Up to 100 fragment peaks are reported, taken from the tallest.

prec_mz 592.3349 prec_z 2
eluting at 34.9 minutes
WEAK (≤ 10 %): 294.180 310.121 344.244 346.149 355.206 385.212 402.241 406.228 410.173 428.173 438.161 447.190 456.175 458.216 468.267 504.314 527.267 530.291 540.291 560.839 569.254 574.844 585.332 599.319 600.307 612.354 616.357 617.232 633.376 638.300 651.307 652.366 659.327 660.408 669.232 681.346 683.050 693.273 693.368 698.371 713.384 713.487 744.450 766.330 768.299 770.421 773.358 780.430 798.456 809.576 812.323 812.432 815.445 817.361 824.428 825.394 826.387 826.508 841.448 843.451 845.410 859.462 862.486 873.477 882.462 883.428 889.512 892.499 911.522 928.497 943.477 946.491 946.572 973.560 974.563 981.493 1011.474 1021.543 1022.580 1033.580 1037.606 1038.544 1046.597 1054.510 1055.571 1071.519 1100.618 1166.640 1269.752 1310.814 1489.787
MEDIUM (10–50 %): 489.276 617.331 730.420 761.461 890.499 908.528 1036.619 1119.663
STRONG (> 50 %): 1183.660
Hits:
1. M[Oxidation]KFTRPLFK	high
Molecular formula: C56H90N14O12S; Mass error: -2.6 ppm; Explained intensity: 38%; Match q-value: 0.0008; Observed mass: 1182.655 Da
Interpreted peaks: 294.180 y2, 504.314 y4, 660.408 y5, 761.461 y6, 862.486 a7, 890.499 b7, 908.528 y7, 973.560 b8-CH4SO, 1036.619 y8, 1183.660 prec

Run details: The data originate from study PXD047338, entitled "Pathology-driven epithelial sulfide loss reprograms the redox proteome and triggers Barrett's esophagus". Sample source (organism): Homo sapiens. Conditions of this sample: material: esophageal biopsy. For digestion, trypsin was used. Instrument: timsTOF Pro 2.